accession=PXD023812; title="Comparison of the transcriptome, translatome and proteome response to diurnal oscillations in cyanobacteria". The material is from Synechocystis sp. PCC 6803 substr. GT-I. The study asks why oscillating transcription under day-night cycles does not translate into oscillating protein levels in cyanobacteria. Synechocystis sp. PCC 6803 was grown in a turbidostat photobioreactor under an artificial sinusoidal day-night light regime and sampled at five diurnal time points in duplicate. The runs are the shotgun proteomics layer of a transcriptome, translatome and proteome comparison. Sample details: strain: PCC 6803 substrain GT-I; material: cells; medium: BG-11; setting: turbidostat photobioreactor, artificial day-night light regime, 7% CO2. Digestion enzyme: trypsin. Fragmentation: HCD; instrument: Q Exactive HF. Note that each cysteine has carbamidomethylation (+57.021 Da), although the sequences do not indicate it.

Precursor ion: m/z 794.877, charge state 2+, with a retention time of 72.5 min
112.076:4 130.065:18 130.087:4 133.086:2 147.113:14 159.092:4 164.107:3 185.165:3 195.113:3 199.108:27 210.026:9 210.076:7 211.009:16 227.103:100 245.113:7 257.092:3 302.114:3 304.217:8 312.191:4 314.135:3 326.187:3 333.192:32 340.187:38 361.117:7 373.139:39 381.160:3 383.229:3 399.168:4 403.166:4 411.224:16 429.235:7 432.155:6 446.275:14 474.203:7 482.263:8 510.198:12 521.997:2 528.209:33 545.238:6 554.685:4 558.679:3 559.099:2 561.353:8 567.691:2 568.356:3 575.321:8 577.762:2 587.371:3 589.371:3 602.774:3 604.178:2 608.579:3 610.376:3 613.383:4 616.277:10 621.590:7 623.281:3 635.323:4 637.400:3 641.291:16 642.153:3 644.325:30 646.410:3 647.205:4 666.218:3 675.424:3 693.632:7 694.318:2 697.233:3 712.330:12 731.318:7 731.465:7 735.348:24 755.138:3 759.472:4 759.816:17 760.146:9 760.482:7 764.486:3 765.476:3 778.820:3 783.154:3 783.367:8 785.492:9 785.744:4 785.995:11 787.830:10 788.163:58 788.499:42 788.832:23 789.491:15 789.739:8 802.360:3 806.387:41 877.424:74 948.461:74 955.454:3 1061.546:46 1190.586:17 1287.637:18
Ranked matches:
1. (+27.99)-WSPELAAACELWK (85%)
2. WS(+27.99)PELAAACELWK (5%)
The site of the modification is ambiguous.
Modifications: formylation on the N-terminus; Formula: C73H105N17O21S; Theoretical neutral mass: 1587.7392 Da; Share of listed intensity explained: 60%; Bond coverage: 11 of 12; From protein: Ribulose bisphosphate carboxylase large chain (cbbL, P54205)
Matched peaks (best match):
- 130.087: y1-NH3+
- 147.113: y1+
- 159.092: W immonium
- 199.108: internal PE-CO
- 227.103: internal PE
- 302.114: b2+
- 314.135: internal SPE
- 333.192: y2+
- 340.187: internal PEL
- 361.117: internal ACE
- 381.160: b3-H2O+
- 399.168: b3+
- 403.166: internal CEL
- 411.224: internal PELA
- 432.155: internal AACE
- 446.275: y3+
- 474.203: internal ACEL
- 482.263: internal PELAA
- 510.198: b4-H2O+
- 528.209: b4+
- 575.321: y4+
- 623.281: b5-H2O+
- 635.323: y11-H2O++
- 641.291: b5+
- 644.325: y11++
- 694.318: b6-H2O+
- 712.330: b6+
- 735.348: y5+
- 783.367: b7+
- 806.387: y6+
- 877.424: y7+
- 948.461: y8+
- 1061.546: y9+
- 1190.586: y10+
- 1287.637: y11+